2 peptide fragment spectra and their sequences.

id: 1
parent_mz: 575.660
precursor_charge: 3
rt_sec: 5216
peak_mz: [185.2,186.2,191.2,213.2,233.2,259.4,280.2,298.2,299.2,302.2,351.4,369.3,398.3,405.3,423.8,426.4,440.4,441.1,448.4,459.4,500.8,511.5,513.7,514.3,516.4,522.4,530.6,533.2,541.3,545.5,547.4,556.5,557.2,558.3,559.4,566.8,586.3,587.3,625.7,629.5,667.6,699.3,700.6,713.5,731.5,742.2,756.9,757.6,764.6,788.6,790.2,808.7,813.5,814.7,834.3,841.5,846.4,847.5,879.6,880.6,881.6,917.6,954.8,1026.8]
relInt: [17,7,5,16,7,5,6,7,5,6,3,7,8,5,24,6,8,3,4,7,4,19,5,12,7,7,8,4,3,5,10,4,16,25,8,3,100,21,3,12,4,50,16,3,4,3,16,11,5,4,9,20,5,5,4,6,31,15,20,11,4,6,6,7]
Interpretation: VLGKLPSLAFLYM(+15.99)EK
Confidence: 99%
Calculated mass: 1723.9583 Da
From protein: Prolargin (Prelp, Q9JK53)
Location: 141-155
Assigned peaks: y_4 (586.3), y_5 (699.3), y_6 (846.4), y_6^2 (423.8), y_7^2 (459.4), y_13^2 (756.9), y_14^2 (813.5), b_2 (213.2), b_4 (398.3), b_5 (511.5), b_8 (808.7), b_9 (879.6), b_9^2 (440.4), b_10 (1026.8), b_14^2 (790.2), a_2 (185.2), y_4 M+1 (587.3), y_6 M+1 (847.5), b_9 M+1 (880.6)

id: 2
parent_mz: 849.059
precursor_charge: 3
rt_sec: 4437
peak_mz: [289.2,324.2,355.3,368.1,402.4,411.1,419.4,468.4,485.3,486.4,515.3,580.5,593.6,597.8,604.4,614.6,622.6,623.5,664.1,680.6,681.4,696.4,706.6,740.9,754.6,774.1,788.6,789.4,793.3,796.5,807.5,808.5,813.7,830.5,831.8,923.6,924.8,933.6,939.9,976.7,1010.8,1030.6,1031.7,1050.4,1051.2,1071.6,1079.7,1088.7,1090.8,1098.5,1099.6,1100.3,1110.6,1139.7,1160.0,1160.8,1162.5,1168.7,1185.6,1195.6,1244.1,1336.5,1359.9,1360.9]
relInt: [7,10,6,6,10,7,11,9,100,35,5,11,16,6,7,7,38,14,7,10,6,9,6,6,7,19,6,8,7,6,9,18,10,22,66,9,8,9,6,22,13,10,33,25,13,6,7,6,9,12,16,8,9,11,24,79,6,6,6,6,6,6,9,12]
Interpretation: ILGYFMDQHDSVESDWHPVNR
Confidence: 99%
Calculated mass: 2544.1492 Da
From protein: Myomesin-3 (Myom3, A2ABU4)
Location: 733-753
Assigned peaks: y_2 (289.2), y_4 (485.3), y_5 (622.6), y_6 (808.5), y_7 (923.6), y_8 (1010.8), y_9 (1139.7), y_13^2 (789.4), y_16^2 (976.7), y_17^2 (1050.4), y_19^2 (1160.0), y_19^3 (774.1), b_18^2 (1079.7), y_4-NH3 (468.4), y_5-H2O (604.4), b_9-NH3 (1088.7), a_4 (419.4), y_4 M+1 (486.4), y_5 M+1 (623.5)

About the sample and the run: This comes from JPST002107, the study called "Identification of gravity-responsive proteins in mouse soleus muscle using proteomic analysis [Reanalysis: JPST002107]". The sample under study is from Mus musculus. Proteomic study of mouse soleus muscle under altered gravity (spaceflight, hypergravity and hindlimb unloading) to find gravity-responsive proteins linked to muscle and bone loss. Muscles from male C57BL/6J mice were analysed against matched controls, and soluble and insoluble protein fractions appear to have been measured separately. The protease here was trypsin. Recorded with CID fragmentation (instrument: LTQ Orbitrap Elite). Low-resolution MS/MS; allow 0.5 m/z on fragment masses.